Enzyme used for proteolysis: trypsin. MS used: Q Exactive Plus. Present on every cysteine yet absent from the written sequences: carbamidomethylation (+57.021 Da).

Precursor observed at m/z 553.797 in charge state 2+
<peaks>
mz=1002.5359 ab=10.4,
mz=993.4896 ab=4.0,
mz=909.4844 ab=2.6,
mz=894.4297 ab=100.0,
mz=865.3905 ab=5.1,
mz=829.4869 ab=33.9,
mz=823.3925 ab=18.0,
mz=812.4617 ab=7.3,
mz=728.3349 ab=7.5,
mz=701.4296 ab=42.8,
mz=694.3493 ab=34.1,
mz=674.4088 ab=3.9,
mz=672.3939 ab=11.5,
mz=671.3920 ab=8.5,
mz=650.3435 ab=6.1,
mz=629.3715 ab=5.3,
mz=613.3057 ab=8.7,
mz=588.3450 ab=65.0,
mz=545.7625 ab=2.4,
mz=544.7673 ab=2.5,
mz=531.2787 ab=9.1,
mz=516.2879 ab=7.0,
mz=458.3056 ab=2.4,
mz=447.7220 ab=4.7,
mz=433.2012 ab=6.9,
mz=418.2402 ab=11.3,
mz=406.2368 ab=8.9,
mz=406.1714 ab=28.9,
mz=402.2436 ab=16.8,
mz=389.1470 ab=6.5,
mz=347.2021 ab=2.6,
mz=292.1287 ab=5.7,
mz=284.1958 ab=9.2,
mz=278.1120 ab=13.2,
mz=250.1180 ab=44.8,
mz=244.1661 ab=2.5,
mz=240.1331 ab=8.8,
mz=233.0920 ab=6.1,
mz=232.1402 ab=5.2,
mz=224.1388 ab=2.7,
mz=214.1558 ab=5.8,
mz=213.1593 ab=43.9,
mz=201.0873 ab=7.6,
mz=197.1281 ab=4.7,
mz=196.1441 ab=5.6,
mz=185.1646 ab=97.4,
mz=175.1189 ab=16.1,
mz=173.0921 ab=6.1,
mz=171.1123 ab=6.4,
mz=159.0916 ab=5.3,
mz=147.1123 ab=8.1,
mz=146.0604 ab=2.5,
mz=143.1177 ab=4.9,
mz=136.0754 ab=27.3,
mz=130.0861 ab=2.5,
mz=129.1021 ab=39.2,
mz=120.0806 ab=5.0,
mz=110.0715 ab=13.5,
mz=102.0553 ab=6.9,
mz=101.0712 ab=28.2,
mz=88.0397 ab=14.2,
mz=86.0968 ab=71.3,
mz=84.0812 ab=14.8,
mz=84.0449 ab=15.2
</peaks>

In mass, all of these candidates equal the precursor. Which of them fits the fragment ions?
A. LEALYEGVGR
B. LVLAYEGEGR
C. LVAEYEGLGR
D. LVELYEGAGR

Answer C: LVAEYEGLGR. Count of matched b and y ions: 3 for A, 6 for B, 10 for C and 6 for D.

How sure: very high
Annotated peaks:
y1: 175.1189
y2: 232.1402
y4: 402.2436
y6: 694.3493
y7: 823.3925
y8: 894.4297
y8²⁺: 447.7220
y9: 993.4896
b2: 213.1593
b3: 284.1958
a2: 185.1646
int VA-CO: 143.1177
int VA: 171.1123
int AE-CO: 173.0921
int AE: 201.0873
immonium E-H2O: 84.0449
immonium L/I: 86.0968
immonium E: 102.0553
immonium Y: 136.0754